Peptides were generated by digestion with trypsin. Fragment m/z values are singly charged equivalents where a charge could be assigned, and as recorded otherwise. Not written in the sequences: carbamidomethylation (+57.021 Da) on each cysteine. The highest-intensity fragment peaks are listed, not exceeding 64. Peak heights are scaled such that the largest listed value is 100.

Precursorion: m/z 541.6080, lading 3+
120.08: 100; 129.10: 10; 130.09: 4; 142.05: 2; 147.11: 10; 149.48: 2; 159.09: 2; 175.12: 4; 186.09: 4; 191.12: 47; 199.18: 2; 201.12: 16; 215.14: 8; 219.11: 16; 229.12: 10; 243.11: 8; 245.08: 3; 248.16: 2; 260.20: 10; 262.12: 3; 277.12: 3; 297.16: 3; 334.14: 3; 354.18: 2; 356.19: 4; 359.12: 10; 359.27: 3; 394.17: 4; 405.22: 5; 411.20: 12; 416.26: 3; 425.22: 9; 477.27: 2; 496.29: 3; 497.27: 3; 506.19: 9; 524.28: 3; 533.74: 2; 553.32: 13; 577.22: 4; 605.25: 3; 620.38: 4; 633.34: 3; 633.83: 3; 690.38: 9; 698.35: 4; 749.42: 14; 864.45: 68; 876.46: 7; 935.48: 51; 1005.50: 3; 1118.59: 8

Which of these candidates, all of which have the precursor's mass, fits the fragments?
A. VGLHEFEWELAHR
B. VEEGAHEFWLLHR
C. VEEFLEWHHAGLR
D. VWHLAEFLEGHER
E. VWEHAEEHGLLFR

Choice C (VEEFLEWHHAGLR).

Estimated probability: 99%
Peak assignments: [(120.08, "immonium F"), (159.09, "immonium W"), (175.12, "y1"), (201.12, "a2"), (229.12, "b2"), (416.26, "y4"), (553.32, "y5"), (633.34, "y10++"), (690.38, "y6"), (876.46, "y7"), (1005.50, "y8"), (1118.59, "y9")]